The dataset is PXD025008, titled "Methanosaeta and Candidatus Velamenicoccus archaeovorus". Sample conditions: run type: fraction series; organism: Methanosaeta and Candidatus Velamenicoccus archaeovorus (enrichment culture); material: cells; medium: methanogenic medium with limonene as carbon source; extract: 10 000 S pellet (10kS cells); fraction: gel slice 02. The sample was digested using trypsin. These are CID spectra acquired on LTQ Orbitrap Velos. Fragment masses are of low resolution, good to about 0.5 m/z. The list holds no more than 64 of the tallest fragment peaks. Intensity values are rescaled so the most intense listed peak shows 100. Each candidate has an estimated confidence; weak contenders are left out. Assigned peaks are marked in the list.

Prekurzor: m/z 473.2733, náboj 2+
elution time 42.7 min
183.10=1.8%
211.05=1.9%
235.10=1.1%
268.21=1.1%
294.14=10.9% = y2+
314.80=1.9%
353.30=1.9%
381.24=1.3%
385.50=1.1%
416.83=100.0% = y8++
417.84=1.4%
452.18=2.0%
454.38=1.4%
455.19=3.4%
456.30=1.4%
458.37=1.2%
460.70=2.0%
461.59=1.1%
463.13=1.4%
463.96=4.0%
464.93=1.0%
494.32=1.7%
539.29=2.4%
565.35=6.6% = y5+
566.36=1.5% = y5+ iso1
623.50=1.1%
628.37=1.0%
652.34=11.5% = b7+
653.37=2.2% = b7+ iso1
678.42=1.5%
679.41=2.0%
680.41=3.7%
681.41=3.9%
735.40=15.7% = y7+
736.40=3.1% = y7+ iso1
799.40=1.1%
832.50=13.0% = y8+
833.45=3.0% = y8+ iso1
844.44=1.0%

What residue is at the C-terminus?
Lysine (K)

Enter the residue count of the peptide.
It has 9 residues.

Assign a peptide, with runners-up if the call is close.
IPGLAAEFK (prob. 99%)

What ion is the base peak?
That's y8++ at m/z 416.83, in other words the last 8 residues (PGLAAEFK), charge 2+.